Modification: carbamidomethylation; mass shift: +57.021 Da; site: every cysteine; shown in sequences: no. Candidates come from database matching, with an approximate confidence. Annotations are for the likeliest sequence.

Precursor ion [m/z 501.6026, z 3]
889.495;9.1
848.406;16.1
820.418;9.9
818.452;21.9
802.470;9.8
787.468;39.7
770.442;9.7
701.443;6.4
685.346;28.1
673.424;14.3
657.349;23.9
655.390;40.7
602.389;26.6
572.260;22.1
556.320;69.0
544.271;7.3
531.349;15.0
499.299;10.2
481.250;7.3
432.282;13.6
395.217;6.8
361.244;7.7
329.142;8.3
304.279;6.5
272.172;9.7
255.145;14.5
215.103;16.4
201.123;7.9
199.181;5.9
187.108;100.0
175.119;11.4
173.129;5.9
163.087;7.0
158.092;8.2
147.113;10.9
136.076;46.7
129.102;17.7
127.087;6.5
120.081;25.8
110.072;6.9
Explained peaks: 175.119 y1, 272.172 y2, 499.299 y4, 556.320 y5, 655.390 y6, 818.452 y7, 572.260 b5, 685.346 b6, 848.406 b7, 158.092 y1-NH3, 255.145 y2-NH3, 657.349 a6, 820.418 a7, 136.076 Imm-Y
Assignment: GRPTCIYVGNLPR - 99%
Chemical formula: C65H107N21O18S
Calculated monoisotopic mass: 1501.7824 Da
Mass error: +2.4 ppm
Bonds covered: 7 of 12
Taxon: Toxoplasma gondii
Likely interfering peptide: DVNAAVATIK (2+, m/z 501.29): 147.113 y1, 215.103 b2, 361.244 y3, 432.282 y4, 531.349 y5, 602.389 y6, 673.424 y7, 787.468 y8

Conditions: Origin (species): Toxoplasma gondii GT1. The sample: material: tachyzoites. The proteins had been digested by trypsin. Data acquired on Q Exactive.